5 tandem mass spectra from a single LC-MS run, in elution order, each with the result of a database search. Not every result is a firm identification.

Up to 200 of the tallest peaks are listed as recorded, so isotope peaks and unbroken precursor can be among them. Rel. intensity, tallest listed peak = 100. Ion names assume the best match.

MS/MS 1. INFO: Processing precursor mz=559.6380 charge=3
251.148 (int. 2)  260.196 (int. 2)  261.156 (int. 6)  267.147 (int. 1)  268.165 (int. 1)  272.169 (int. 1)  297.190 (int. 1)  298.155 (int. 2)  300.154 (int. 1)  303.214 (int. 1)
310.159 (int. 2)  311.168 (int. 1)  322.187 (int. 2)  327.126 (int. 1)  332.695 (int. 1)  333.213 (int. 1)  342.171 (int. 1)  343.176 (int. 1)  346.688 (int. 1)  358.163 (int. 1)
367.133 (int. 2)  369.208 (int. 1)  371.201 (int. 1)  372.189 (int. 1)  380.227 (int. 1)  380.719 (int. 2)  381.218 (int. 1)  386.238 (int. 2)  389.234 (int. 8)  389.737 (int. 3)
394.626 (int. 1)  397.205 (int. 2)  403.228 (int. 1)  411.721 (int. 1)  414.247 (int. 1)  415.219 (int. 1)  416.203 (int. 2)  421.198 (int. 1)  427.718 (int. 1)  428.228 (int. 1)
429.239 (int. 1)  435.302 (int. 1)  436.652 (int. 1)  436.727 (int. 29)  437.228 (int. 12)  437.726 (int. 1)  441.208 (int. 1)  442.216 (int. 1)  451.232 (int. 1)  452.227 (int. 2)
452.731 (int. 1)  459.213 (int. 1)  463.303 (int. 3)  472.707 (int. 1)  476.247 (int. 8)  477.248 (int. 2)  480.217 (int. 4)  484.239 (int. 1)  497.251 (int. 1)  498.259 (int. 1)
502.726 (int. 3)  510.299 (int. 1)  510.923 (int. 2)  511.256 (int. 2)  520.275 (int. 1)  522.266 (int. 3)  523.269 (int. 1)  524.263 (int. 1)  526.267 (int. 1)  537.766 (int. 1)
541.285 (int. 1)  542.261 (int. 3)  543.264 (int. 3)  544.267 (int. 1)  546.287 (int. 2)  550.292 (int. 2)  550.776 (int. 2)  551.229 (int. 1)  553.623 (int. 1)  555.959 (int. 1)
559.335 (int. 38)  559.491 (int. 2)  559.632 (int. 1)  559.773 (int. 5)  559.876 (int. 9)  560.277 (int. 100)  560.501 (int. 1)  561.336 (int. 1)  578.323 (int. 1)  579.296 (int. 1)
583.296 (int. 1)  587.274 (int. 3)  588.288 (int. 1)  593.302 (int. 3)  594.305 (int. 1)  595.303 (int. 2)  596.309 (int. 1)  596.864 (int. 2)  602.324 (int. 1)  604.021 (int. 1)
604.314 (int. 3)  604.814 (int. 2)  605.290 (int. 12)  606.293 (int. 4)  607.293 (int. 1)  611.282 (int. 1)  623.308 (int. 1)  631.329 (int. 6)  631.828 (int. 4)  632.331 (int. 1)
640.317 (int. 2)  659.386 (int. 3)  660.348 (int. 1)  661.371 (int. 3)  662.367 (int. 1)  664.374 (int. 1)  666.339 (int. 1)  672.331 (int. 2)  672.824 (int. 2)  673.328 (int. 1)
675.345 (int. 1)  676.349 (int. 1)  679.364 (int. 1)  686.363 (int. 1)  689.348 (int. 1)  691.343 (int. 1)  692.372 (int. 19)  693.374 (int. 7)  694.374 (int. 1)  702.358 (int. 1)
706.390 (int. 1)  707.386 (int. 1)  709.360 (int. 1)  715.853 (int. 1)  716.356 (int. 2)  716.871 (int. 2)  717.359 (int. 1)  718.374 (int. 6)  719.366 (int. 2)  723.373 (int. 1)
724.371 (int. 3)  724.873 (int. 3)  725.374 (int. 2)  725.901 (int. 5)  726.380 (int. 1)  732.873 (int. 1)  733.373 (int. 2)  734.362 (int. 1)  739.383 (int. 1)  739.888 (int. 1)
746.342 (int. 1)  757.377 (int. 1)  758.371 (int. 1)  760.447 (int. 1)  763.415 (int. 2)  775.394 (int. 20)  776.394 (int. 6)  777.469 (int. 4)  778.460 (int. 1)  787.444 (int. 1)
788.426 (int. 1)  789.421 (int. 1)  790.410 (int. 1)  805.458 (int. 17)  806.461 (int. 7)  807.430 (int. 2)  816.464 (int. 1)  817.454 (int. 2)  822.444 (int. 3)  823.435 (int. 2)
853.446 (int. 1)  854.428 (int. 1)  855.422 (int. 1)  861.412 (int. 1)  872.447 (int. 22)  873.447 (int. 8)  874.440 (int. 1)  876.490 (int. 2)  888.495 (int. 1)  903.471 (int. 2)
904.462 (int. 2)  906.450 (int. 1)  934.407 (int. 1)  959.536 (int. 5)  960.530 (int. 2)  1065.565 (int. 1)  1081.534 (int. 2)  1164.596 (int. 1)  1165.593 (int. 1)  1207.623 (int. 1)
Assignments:
m/z 261.16: y3
m/z 476.25: y5
m/z 605.29: y6
m/z 718.37: y7
m/z 775.39: y8
m/z 872.45: y9
m/z 436.73: y9(2+)
m/z 550.29: y11(2+)
m/z 732.87: y14(2+)
m/z 463.30: b4
m/z 692.37: b6
m/z 346.69: b6(2+)
m/z 805.46: b7
m/z 403.23: b7(2+)
m/z 959.54: b9
m/z 371.20: y4-H2O
m/z 372.19: y4-NH3
m/z 587.27: y6-H2O
m/z 758.37: y8-NH3
m/z 855.42: y9-NH3
m/z 427.72: y9-H2O(2+)
m/z 541.29: y11-H2O(2+)
m/z 675.35: b6-NH3
m/z 787.44: b7-H2O
m/z 788.43: b7-NH3
m/z 664.37: a6
m/z 251.15: internal LH
m/z 268.17: internal LPG
m/z 300.15: internal GLE
m/z 367.13: internal HN[Deamidated]N
m/z 480.22: internal LHN[Deamidated]N
m/z 484.24: internal PGLES
m/z 437.23: y9(2+) iso1
m/z 437.73: y9(2+) iso2
m/z 477.25: y5 iso1
m/z 606.29: y6 iso1
m/z 607.29: y6 iso2
m/z 693.37: b6 iso1
m/z 694.37: b6 iso2
m/z 733.37: y14(2+) iso1
m/z 776.39: y8 iso1
m/z 806.46: b7 iso1
m/z 873.45: y9 iso1
Best hit: VLLHN[Deamidated]NLPGLESQGGK
Confidence: 0.55
Alternative assignments: VLLHNN[Deamidated]LPGLESQGGK, 0.40

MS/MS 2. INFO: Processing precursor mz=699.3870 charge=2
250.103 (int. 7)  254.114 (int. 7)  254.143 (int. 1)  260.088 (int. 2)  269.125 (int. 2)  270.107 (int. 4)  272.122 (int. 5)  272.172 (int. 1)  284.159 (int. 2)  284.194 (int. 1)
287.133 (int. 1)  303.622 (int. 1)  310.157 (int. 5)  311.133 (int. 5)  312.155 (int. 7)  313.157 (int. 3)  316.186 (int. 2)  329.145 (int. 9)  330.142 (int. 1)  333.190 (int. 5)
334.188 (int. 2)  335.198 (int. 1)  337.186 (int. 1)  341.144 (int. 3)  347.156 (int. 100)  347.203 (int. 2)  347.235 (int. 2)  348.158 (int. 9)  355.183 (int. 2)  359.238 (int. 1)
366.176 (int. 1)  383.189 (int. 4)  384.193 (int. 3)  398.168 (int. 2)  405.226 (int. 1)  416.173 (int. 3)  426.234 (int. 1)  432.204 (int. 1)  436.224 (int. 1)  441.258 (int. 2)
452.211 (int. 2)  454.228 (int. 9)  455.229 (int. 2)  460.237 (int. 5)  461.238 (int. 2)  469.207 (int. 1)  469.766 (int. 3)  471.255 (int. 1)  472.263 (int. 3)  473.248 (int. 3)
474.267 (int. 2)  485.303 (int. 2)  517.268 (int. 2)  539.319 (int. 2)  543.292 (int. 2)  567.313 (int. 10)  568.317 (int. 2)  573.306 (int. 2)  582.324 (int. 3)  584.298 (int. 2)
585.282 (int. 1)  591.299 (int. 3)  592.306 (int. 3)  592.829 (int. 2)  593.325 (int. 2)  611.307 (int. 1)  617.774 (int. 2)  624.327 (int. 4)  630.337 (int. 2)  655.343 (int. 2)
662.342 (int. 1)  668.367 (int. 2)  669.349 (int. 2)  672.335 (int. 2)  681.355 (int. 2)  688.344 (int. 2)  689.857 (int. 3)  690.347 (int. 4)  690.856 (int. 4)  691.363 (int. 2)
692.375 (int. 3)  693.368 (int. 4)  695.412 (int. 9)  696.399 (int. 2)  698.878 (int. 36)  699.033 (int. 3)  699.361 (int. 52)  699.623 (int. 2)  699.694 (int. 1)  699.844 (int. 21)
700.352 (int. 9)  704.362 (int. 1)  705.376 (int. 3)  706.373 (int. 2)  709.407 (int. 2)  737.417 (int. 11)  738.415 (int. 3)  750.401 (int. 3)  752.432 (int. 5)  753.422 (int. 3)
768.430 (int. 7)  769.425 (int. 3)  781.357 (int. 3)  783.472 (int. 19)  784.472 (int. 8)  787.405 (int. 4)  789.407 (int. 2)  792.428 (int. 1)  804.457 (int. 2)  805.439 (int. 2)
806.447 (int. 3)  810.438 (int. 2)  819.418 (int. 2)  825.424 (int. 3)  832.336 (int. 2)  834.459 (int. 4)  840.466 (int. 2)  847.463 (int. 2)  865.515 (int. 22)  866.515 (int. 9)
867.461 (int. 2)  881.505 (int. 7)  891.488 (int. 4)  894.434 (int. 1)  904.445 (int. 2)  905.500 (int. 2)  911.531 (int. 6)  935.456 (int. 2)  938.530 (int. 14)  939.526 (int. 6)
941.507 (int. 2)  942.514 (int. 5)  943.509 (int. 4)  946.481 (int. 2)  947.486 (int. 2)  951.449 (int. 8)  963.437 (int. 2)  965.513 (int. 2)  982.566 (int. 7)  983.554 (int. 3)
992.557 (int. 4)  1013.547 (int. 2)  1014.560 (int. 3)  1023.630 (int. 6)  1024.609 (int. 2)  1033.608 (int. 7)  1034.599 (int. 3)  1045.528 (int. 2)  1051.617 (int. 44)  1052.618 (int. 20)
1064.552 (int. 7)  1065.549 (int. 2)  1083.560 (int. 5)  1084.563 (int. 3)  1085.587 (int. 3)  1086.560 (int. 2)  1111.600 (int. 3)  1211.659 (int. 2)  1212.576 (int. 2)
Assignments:
m/z 250.10: y3
m/z 347.16: y4
m/z 460.24: y5
m/z 517.27: y6
m/z 630.34: y7
m/z 1083.56: y12
m/z 1211.66: y13
m/z 584.30: b6
m/z 655.34: b7
m/z 768.43: b8
m/z 881.51: b9
m/z 441.26: b9(2+)
m/z 938.53: b10
m/z 469.77: b10(2+)
m/z 1051.62: b11
m/z 329.15: y4-H2O
m/z 750.40: b8-H2O
m/z 1033.61: b11-H2O
m/z 254.11: internal PSS-H2O
m/z 270.11: internal PGD
m/z 272.12: internal PSS
m/z 284.19: internal LIG
m/z 341.14: internal PGDA
m/z 454.23: internal PGDAL
m/z 567.31: internal PGDALI
m/z 348.16: y4 iso1
m/z 455.23: internal PGDAL iso1
m/z 461.24: y5 iso1
m/z 568.32: internal PGDALI iso1
m/z 939.53: b10 iso1
m/z 1052.62: b11 iso1
m/z 1084.56: y12 iso1
Best hit: SVKPGDALIGLPSSG
Confidence: 0.99
PTMs: none
Formula: C61H104N16O21
Calculated monoisotopic mass: 1396.7562 Da

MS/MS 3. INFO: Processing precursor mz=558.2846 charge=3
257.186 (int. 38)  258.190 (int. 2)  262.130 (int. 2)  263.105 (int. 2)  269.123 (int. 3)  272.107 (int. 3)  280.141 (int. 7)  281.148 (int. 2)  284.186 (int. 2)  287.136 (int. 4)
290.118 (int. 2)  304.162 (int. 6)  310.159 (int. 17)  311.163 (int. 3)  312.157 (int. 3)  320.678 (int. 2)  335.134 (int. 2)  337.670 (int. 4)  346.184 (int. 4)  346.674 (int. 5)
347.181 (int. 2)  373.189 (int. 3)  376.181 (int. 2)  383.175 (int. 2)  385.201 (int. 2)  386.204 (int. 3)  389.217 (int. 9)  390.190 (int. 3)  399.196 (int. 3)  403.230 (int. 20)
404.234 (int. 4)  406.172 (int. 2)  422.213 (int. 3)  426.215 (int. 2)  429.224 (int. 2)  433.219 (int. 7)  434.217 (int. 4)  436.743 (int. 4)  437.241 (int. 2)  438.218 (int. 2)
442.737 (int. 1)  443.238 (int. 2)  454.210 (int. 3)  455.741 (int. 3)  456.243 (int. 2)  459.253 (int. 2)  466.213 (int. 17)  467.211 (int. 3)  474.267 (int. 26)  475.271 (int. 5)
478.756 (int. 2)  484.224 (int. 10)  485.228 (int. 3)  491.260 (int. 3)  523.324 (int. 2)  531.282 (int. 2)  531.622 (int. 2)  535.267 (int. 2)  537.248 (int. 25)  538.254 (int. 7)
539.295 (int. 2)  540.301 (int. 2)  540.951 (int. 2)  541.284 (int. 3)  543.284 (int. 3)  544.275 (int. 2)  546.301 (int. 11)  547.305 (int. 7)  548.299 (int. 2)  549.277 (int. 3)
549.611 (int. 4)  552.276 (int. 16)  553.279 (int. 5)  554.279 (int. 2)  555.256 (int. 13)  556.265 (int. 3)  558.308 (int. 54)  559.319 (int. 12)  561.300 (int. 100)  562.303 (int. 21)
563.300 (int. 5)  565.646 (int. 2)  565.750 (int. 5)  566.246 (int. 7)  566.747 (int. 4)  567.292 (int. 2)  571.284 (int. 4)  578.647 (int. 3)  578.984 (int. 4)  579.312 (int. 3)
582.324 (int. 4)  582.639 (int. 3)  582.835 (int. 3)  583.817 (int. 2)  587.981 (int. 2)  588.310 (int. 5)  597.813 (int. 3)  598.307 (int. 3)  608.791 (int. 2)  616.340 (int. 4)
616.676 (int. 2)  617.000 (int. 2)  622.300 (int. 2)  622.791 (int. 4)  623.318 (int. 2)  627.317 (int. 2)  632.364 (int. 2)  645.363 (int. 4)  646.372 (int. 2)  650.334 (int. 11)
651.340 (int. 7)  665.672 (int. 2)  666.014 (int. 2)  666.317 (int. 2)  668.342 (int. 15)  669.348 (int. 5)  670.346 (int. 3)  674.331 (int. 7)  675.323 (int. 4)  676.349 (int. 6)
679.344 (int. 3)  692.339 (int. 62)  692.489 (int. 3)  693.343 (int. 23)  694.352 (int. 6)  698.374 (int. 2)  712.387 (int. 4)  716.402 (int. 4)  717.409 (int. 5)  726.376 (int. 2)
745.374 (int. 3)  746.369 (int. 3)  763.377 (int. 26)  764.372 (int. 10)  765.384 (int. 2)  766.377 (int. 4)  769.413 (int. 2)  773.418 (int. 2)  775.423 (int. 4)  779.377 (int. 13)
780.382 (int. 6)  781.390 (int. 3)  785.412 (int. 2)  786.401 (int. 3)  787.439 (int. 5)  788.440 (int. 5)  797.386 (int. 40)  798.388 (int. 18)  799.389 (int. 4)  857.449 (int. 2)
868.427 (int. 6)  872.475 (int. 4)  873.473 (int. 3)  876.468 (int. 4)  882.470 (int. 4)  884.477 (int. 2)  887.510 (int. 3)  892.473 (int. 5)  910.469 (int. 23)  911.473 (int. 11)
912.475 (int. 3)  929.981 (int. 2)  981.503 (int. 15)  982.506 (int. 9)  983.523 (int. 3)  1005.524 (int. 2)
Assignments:
m/z 304.16: y2
m/z 403.23: y3
m/z 474.27: y4
m/z 561.30: y5
m/z 281.15: y5(2+)
m/z 692.34: y6
m/z 346.67: y6(2+)
m/z 763.38: y7
m/z 876.47: y8
m/z 484.22: b2
m/z 555.26: b3
m/z 668.34: b4
m/z 797.39: b5
m/z 399.20: b5(2+)
m/z 910.47: b6
m/z 455.74: b6(2+)
m/z 981.50: b7
m/z 491.26: b7(2+)
m/z 287.14: y2-NH3
m/z 386.20: y3-NH3
m/z 543.28: y5-H2O
m/z 544.28: y5-NH3
m/z 674.33: y6-H2O
m/z 337.67: y6-H2O(2+)
m/z 745.37: y7-H2O
m/z 373.19: y7-H2O(2+)
m/z 466.21: b2-H2O
m/z 537.25: b3-H2O
m/z 650.33: b4-H2O
m/z 779.38: b5-H2O
m/z 390.19: b5-H2O(2+)
m/z 676.35: b11-H2O(2+)
m/z 882.47: a6
m/z 552.28: precursor-H2O(3+)
m/z 272.11: internal AMS-H2O
m/z 290.12: internal AMS
m/z 426.22: internal K[Biotin]A
m/z 404.23: y3 iso1
m/z 456.24: b6(2+) iso1
m/z 475.27: y4 iso1
m/z 485.23: b2 iso1
m/z 538.25: b3-H2O iso1
m/z 562.30: y5 iso1
m/z 651.34: b4-H2O iso1
m/z 669.35: b4 iso1
m/z 670.35: b4 iso2
m/z 693.34: y6 iso1
m/z 694.35: y6 iso2
m/z 780.38: b5-H2O iso1
m/z 781.39: b5-H2O iso2
m/z 798.39: b5 iso1
m/z 799.39: b5 iso2
m/z 911.47: b6 iso1
m/z 912.48: b6 iso2
m/z 982.51: b7 iso1
Best hit: EK[Biotin]AIELAMSAVER
Confidence: 0.80
Alternative assignments: none of these, 0.20

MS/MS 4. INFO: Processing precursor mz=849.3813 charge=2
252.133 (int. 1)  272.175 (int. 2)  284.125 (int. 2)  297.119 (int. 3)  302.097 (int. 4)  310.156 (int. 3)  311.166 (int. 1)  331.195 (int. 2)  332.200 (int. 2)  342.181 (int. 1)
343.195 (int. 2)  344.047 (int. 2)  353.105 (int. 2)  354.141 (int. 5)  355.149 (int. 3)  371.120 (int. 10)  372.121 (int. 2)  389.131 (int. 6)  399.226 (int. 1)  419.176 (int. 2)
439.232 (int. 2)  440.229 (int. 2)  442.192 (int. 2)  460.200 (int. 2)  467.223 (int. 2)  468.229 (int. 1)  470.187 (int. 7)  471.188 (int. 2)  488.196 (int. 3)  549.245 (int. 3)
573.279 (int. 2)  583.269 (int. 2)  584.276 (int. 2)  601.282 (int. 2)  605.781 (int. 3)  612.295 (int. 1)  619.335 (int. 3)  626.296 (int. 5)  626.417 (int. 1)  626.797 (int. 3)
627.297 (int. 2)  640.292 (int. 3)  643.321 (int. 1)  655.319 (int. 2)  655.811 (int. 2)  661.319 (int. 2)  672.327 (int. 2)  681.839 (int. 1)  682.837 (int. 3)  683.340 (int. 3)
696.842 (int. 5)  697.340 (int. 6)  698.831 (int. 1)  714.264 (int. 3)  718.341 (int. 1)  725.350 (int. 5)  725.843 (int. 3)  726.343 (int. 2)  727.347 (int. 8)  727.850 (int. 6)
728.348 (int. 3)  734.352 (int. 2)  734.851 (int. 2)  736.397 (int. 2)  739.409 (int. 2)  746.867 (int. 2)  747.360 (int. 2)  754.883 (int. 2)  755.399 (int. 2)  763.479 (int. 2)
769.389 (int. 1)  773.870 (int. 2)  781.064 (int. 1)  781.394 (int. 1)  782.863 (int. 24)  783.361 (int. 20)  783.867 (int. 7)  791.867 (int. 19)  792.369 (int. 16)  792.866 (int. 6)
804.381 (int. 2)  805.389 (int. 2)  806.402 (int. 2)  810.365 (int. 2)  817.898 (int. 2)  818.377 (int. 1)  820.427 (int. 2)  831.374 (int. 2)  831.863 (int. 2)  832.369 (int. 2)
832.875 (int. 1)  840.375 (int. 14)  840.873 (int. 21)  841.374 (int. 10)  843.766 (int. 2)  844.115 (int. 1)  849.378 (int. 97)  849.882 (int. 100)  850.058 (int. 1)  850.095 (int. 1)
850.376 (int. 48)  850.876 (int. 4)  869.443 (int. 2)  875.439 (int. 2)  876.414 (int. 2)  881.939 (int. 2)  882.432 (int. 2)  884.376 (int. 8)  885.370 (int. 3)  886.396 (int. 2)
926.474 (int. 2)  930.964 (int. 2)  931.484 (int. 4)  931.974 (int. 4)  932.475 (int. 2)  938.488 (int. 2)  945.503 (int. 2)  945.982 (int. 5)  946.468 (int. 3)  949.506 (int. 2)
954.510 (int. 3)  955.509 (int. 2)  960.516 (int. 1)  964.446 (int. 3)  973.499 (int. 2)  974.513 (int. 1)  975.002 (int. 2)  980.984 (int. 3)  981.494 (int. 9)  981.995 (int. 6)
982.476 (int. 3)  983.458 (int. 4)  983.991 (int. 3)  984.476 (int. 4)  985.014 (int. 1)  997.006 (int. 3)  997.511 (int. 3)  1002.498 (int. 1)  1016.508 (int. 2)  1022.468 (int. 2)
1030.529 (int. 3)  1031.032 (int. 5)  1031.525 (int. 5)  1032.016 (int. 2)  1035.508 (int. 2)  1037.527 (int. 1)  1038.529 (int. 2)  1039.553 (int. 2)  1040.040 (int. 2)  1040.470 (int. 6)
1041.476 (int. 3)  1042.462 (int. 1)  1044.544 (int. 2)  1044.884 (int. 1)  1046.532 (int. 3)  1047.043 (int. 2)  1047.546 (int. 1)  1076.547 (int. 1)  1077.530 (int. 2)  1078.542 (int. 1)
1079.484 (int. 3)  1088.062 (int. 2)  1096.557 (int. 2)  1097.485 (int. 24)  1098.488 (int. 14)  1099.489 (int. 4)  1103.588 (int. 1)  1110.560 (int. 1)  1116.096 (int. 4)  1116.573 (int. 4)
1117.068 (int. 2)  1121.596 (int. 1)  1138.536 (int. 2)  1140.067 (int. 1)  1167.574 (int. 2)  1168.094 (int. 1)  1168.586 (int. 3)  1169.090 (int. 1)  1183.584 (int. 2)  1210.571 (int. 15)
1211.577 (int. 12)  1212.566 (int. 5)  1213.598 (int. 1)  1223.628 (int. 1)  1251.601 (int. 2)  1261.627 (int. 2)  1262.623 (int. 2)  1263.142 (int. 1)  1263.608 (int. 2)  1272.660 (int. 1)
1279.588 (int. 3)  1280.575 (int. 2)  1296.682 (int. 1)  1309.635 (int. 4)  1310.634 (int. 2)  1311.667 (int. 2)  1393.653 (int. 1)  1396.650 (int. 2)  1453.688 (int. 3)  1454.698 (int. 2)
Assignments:
m/z 344.05: y3
m/z 714.26: y7
m/z 884.38: y9
m/z 983.46: y10
m/z 1040.47: y11
m/z 1097.49: y12
m/z 1210.57: y13
m/z 1309.64: y14
m/z 1396.65: y15
m/z 1453.69: y16
m/z 302.10: b3
m/z 389.13: b4
m/z 488.20: b5
m/z 601.28: b6
m/z 1022.47: y11-H2O
m/z 1079.48: y12-H2O
m/z 371.12: b4-H2O
m/z 470.19: b5-H2O
m/z 583.27: b6-H2O
m/z 640.29: b7-H2O
m/z 1110.56: b13-H2O
m/z 1223.63: b14-H2O
m/z 840.38: precursor-H2O(2+)
m/z 840.87: precursor-NH3(2+)
m/z 849.38: precursor(2+)
m/z 372.12: b4-H2O iso1
m/z 471.19: b5-H2O iso1
m/z 841.37: precursor-NH3(2+) iso1
m/z 849.88: precursor(2+) iso1
m/z 850.38: precursor(2+) iso2
m/z 850.88: precursor(2+) iso3
m/z 1041.48: y11 iso1
m/z 1098.49: y12 iso1
m/z 1099.49: y12 iso2
m/z 1211.58: y13 iso1
m/z 1310.63: y14 iso1
m/z 1454.70: y16 iso1
Best hit: DEGSVLGGVGLGSLLGDD + a calcium ion in place of two protons (+37.947 Da) (site open)
Confidence: 0.90

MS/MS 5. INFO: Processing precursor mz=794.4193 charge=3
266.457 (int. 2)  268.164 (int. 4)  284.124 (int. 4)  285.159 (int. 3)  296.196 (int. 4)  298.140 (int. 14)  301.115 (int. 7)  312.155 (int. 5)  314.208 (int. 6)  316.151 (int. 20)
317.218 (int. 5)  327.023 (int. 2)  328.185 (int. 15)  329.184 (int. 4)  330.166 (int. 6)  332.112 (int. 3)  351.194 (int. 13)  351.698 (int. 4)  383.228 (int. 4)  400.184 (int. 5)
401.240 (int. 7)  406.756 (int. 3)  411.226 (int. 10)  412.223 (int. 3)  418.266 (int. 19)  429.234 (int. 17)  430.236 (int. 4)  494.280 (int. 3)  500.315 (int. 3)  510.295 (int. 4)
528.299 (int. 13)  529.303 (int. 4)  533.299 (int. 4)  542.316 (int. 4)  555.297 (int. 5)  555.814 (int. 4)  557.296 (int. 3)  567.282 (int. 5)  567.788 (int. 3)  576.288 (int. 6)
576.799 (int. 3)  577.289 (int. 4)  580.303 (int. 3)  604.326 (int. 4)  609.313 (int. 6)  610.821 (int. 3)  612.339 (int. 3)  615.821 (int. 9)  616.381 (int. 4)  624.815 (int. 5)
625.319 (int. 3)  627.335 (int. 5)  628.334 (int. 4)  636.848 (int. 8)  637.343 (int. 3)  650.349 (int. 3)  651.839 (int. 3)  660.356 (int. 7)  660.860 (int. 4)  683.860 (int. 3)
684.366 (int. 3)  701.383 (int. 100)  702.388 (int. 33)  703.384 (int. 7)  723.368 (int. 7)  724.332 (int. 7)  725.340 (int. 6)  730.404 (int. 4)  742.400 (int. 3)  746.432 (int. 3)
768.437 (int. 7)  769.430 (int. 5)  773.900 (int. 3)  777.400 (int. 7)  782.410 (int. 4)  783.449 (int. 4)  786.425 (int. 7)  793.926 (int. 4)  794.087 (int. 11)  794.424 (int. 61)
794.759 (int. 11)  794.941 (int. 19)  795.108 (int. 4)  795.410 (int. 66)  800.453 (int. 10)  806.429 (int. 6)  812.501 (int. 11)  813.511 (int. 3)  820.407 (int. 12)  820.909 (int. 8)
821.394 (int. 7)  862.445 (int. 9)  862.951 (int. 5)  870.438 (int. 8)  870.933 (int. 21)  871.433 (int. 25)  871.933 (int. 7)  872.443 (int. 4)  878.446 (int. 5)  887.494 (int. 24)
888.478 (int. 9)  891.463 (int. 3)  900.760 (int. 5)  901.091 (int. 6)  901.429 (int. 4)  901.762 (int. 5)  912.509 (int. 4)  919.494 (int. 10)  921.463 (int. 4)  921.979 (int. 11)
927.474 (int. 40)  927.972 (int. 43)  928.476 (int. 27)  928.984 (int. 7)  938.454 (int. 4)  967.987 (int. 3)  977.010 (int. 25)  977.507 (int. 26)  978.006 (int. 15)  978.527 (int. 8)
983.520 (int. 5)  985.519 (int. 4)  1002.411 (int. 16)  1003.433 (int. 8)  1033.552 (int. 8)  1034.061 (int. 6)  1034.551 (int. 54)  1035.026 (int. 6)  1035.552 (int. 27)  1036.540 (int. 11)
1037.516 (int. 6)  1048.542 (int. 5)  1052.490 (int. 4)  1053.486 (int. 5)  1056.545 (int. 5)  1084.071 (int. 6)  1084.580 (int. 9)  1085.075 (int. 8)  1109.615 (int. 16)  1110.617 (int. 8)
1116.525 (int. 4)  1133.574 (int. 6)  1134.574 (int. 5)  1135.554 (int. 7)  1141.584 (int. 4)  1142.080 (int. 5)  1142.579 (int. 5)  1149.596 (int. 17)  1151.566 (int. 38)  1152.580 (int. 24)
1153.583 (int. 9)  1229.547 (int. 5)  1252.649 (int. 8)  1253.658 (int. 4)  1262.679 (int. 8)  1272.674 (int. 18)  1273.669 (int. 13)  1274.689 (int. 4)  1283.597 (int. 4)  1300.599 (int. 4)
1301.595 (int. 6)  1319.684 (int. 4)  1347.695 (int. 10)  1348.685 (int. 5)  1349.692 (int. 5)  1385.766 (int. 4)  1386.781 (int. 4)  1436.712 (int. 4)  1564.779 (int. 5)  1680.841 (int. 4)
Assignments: none
Best hit: not identified

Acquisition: The biological source of the sample is Myxococcus xanthus. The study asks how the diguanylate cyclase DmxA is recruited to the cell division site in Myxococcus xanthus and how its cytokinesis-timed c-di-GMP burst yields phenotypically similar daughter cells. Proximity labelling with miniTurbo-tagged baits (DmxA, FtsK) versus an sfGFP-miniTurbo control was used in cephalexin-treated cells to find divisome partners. Recorded for this sample: material: cells; treatment: biotin 100 µM and cephalexin 35 µg/ml; time: 4 h; medium: 1% CTT liquid medium; extract: streptavidin enrichment of biotinylated proteins, on-bead tryptic digest. The digestion used trypsin. Data were collected with HCD fragmentation on Orbitrap Exploris 480.